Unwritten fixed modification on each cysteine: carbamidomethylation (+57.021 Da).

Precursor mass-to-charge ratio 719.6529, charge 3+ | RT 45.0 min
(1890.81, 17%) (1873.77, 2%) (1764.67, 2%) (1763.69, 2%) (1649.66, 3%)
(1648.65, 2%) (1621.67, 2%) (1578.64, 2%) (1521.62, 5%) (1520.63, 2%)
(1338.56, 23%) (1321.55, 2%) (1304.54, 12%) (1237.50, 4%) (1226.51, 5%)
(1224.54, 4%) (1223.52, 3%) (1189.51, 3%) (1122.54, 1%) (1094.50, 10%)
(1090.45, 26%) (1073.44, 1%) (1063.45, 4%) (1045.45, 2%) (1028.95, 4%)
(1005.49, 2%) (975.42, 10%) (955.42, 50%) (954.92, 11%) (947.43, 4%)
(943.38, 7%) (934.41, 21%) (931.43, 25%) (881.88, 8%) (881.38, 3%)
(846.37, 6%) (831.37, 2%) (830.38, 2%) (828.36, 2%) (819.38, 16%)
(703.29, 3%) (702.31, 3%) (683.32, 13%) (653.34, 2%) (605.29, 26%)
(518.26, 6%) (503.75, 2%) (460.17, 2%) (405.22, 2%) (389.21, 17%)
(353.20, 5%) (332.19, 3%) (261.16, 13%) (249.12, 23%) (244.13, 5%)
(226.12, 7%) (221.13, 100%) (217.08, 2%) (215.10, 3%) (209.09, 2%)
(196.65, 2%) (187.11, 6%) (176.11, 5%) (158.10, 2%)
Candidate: TFFTRYDYEDVDSEGANK
Reliability: near certain, 99%
Other contenders: none in contention
PTMs: none | Calculated monoisotopic mass: 2155.9334 Da | Precursor error: +1.6 ppm | Explained intensity: 63% | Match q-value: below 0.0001 | From protein: Phosphoglucomutase (SMACR_04221, A0A8S8ZTC5) | Species: Sordaria macrospora | Measured neutral mass: 2155.937 Da | Residues whose order the peaks leave open: T1-F2, T4-R5, Y6-D7, V11-D12, N17-K18
Fragment ions: 261.16 [y(2)] | 332.19 [y(3)] | 389.21 [y(4)] | 518.26 [y(5)] | 605.29 [y(6)] | 819.38 [y(8)] | 934.41 [y(9)] | 1063.45 [y(10)] | 1226.51 [y(11)] | 881.38 [y(15)++] | 954.92 [y(16)++] | 249.12 [b(2)] | 653.34 [b(5)] | 931.43 [b(7)] | 1094.50 [b(8)] | 1223.52 [b(9)] | 1338.56 [b(10)] | 244.13 [y(2)-NH3] | 702.31 [y(7)-H2O] | 703.29 [y(7)-NH3] | 1045.45 [y(10)-H2O] | 1890.81 [y(16)-H2O] | 1321.55 [b(10)-NH3] | 1621.67 [b(13)-H2O] | 221.13 [a(2)] | 187.11 [int(DV-CO)] | 215.10 [int(DV)] | 217.08 [int(SE)] | 405.22 [int(FTR)]

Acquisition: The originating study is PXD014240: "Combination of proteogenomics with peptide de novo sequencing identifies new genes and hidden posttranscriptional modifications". Sample: Sordaria macrospora. Experimental condition: strain: R19027 (wild type); genotype: wild type; genome: PRJNA391581; material: mycelium; time: 7 days; medium: BMM liquid medium; method: trypsin digestion, pH 8. Peptides were produced with trypsin as the protease.